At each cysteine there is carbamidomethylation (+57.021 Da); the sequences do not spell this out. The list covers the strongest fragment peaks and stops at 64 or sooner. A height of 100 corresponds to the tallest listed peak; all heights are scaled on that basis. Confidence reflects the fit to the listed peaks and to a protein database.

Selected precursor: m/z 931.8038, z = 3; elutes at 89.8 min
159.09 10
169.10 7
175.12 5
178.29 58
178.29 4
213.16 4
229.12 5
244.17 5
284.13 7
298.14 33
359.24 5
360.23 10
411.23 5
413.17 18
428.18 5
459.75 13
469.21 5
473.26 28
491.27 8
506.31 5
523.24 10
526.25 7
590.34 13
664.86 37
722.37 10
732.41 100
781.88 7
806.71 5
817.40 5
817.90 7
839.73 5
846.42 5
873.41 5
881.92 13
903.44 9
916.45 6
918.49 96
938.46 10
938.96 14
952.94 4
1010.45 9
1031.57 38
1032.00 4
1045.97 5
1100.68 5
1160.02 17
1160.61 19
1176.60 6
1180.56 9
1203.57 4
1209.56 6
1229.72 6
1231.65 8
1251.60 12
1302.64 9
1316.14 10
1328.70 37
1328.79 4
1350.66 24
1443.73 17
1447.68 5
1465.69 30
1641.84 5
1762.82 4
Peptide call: VLFMVDGTTTDAVDPAEIWPEFIAR
Estimated probability: 99%
PTMs: none | Molecular formula: C128H193N29O39S | Monoisotopic mass: 2792.3731 Da | Backbone bonds with an ion: 16 of 24
Identified fragments:
y6	732.41
y7	918.49
y8	1031.57
y11²⁺	664.86
y11	1328.70
int PAE	298.14
b14	1465.69
b4-H2O	473.26
b13	1350.66
y9	1160.61
int DPAE	413.17
y12	1443.73
y7²⁺	459.75
b5	590.34
b12	1251.60
b3	360.23
immonium W	159.09
y12²⁺	722.37
b11	1180.56
b4	491.27
y10	1231.65
int DPA	284.13
int PA	169.10
y1	175.12
int PAEI	411.23
b14-H2O	1447.68
y4	506.31
y3	359.24
b2	213.16
b17	1762.82

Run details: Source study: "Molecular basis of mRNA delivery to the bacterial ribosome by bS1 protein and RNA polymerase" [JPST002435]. Sampled organism(s): Escherichia coli. Conditions of this sample: fraction: peptide SEC fraction 6. Digested with trypsin. Mass spectrometer: Orbitrap Fusion Lumos. Fragmentation method: HCD.